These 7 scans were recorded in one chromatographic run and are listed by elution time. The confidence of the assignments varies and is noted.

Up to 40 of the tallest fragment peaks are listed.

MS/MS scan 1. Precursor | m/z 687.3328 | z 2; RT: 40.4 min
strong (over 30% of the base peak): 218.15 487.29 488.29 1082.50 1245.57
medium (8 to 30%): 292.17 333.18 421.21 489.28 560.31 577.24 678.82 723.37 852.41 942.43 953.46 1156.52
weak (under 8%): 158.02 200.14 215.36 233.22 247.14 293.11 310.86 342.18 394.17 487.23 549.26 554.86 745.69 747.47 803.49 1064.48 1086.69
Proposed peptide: KYETEYAGVN(deam)AK [0.99]
Chemical formula: C61H92N14O22 | Mass error: -0.0 ppm
Explained peaks: 200.14 y2-H2O, 218.15 y2, 292.17 b2, 293.11 internal-YE, 333.18 y3, 421.21 b3, 560.31 y6, 678.82 prec-NH3^2, 723.37 y7, 852.41 y8, 942.43 b8, 953.46 y9, 1064.48 y10-H2O, 1082.50 y10, 1156.52 b10, 1245.57 y11

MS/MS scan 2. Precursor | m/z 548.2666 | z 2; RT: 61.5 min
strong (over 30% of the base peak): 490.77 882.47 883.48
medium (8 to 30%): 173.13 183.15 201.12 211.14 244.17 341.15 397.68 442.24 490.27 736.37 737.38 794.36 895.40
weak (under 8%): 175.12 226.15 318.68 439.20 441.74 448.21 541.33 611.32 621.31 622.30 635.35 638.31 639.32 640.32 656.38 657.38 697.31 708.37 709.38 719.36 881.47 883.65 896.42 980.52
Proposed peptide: SITPNFC(pam)SR [0.55]
Explained peaks: 173.13 a2, 175.12 y1, 201.12 b2, 397.68 y6^2, 439.20 y7-H2O^2, 448.21 y7^2, 697.31 y5, 794.36 y6, 895.40 y7

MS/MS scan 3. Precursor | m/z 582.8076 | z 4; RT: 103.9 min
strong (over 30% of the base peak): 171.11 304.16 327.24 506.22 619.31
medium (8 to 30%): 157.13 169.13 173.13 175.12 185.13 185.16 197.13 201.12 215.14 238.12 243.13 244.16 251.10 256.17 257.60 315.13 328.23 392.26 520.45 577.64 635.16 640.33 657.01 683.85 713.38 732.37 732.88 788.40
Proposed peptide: VKVPADADEETVKNIVLSDER with an M+1 precursor [0.90]
Chemical formula: C99H167N27O37
Explained peaks: 175.12 y1, 304.16 y2, 327.24 b3, 506.22 y4, 619.31 y5

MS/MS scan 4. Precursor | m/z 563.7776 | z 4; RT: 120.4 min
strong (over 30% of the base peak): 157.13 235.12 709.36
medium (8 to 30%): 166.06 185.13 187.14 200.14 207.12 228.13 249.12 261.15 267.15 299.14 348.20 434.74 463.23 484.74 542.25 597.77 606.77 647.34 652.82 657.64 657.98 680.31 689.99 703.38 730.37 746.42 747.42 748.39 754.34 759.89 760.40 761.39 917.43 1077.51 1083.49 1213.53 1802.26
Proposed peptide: ALPHIDVFFEDGYTKEENK [0.99]
Chemical formula: C103H150N24O33 | Mass error: +0.7 ppm
Explained peaks: 157.13 a2, 185.13 b2, 207.12 internal-PH-CO, 235.12 internal-PH, 261.15 y2, 348.20 internal-LPH, 463.23 internal-PHID, 484.74 y8^2, 542.25 y9^2, 597.77 y10-H2O^2, 606.77 y10^2, 647.34 b6, 657.64 y16^3, 657.98 y16^3 13C, 680.31 y11^2, 689.99 y17^3, 730.37 y6-H2O, 746.42 b7, 748.39 y6, 917.43 y15^2, 1083.49 y9

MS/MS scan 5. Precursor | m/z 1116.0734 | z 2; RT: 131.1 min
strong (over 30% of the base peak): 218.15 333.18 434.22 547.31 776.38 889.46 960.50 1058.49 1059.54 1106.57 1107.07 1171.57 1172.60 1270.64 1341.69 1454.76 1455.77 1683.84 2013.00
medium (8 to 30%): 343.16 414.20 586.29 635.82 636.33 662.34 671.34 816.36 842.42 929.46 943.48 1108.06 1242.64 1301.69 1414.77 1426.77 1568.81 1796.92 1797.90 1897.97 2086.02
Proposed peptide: ASWGREEIEIVAINDLTDAK with an M+1 precursor [0.99]
Chemical formula: C97H156N26O34
Explained peaks: 218.15 y2, 333.18 y3, 343.16 internal-IND, 414.20 internal-AIND, 434.22 y4, 547.31 y5, 586.29 b10^2, 635.82 b11^2, 636.33 b11^2 13C, 662.34 y6, 671.34 b12^2, 776.38 y7, 816.36 b7, 842.42 b15^2, 889.46 y8, 960.50 y9, 1058.49 b9, 1106.57 prec-H2O^2, 1107.07 prec-H2O^2 13C, 1171.57 b10, 1242.64 a11, 1270.64 b11, 1301.69 y12, 1341.69 b12, 1414.77 y13, 1426.77 a13, 1454.76 b13, 1455.77 b13 13C, 1568.81 b14, 1683.84 b15, 1796.92 b16, 1897.97 b17, 2013.00 b18

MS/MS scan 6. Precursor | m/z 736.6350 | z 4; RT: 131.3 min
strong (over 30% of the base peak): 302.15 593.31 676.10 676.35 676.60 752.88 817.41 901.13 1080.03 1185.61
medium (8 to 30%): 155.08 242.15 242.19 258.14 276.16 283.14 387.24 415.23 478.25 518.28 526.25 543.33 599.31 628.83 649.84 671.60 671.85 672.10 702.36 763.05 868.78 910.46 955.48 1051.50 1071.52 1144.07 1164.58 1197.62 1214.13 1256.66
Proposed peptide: GAIPGFLKPGEEIETFAPLDRADLEEK with an M+1 precursor [0.90]
Chemical formula: C133H208N32O43
Explained peaks: 155.08 internal-PG, 242.15 b3, 242.19 internal-LK, 258.14 y2-H2O, 276.16 y2, 302.15 internal-PGF, 415.23 internal-IPGF, 518.28 y4, 526.25 internal-PGEEI, 543.33 internal-PGFLK, 593.31 y10^2, 628.83 y11^2, 676.10 y24^4, 676.35 y24^4 13C, 676.60 y24^4 13C2, 702.36 y12^2, 752.88 y13^2, 763.05 y20^3, 817.41 y14^2, 868.78 y23^3, 901.13 y24^3, 1080.03 y19^2, 1144.07 y20^2, 1185.61 y10, 1256.66 y11

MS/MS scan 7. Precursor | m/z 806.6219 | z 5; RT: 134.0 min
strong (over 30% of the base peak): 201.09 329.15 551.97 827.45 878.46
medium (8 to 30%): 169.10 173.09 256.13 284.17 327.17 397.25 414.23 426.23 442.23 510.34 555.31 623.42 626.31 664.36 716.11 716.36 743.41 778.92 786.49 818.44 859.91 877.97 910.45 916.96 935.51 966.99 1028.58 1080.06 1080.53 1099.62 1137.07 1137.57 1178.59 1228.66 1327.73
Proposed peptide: AEQILYDTEDHKVVLFEELTPASAVEANQYLIIHK with an M+2 precursor [0.99]
Chemical formula: C183H284N44O58
Explained peaks: 169.10 internal-PA, 173.09 a2, 201.09 b2, 256.13 internal-PAS, 284.17 y2, 327.17 internal-PASA, 329.15 b3, 397.25 y3, 414.23 a4, 426.23 internal-PASAV, 442.23 b4, 510.34 y4, 551.97 y15^3, 555.31 b5, 623.42 y5, 664.36 y11^2, 743.41 y13^2, 778.92 y14^2, 786.49 y6, 818.44 y15-H2O^2, 827.45 y15^2, 877.97 y16^2, 1028.58 y8, 1080.53 b18^2, 1099.62 y9, 1137.07 b19^2, 1137.57 b19^2 13C, 1178.59 b20-H2O^2, 1228.66 y10, 1327.73 y11

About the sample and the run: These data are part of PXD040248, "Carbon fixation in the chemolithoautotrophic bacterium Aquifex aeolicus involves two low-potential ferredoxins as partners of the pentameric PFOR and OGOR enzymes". Material from Aquifex aeolicus was analysed. Digest: trypsin. Tandem mass spectra were obtained on Q Exactive by means of HCD fragmentation.